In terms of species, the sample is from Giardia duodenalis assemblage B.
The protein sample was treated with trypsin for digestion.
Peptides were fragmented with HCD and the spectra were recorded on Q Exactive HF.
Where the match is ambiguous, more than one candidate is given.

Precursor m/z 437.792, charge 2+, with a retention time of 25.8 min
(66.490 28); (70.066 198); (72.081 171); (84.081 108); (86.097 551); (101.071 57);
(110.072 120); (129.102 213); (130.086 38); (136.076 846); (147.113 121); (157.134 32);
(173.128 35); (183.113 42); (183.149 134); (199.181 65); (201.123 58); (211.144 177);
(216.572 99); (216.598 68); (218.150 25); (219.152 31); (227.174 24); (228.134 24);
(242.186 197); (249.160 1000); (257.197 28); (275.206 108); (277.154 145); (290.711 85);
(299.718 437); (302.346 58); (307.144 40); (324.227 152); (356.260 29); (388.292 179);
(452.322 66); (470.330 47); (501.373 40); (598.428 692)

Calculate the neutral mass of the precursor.
Neutral mass = 2 × (m/z − 1.00728) = 873.569 Da.

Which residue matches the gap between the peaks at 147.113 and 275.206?
The spacing of 128.093 matches lysine (K), whose residue mass is 128.095.

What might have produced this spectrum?
YLPILKK
Conf.: 99%
Not ruled out: none found

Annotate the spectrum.
ion	m/z
y1	147.113
y2	275.206
y3	388.292
y4	501.373
y5	598.428
y5^2	299.718
y6^2	356.260
b2	277.154
y1-H2O	129.102
y1-NH3	130.086
y2-H2O	257.197
a2	249.160
LP-CO internal	183.149
IL-CO internal	199.181
LP internal	211.144
IL internal	227.174
LK internal	242.186
LPI internal	324.227
PILK internal	452.322
imm(P)	70.066
imm(K-NH3)	84.081
imm(L/I)	86.097
imm(Y)	136.076

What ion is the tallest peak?
For m/z 249.160, the assignment is a2: the first 2 residues (YL), charge 1+, minus CO.